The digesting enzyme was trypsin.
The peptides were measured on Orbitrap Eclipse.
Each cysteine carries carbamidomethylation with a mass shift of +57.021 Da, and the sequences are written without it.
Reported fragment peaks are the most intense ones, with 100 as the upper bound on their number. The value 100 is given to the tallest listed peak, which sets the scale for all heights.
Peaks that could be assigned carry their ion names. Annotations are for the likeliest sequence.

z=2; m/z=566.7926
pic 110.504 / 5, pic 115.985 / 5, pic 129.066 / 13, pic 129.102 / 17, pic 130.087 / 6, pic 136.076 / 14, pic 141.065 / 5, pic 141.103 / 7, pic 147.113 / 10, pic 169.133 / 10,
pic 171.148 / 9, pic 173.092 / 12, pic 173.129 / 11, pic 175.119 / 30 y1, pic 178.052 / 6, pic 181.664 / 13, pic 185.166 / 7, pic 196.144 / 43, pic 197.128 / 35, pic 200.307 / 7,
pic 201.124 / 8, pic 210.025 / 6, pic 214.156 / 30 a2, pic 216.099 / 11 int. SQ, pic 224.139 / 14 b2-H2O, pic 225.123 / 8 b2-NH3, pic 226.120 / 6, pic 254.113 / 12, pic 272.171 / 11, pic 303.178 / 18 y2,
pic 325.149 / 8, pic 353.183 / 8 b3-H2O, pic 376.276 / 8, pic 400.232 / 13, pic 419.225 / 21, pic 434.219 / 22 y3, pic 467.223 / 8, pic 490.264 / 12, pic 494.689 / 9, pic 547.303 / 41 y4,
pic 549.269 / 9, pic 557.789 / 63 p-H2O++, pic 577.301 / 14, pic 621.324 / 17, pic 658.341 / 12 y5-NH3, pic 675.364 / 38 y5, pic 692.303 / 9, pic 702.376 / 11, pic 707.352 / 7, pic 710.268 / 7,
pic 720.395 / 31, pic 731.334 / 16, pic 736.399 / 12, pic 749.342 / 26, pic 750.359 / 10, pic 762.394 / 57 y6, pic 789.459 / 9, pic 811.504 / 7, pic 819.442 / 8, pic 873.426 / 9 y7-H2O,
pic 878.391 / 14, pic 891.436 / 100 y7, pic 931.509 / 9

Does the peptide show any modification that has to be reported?
No, there is none to report.

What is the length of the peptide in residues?
Number of residues: 9.

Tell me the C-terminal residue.
Arginine, R.

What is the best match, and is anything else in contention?
1. QIESQLMQR - 0.99
Apparently also in the isolation window: KSELYVVEGDSAGGSAK/3 at m/z 566.28, with 147.113 is y1; 419.225 is y5; 490.264 is y6; 621.324 is b5; 720.395 is b6; 749.342 is y9; 878.391 is y10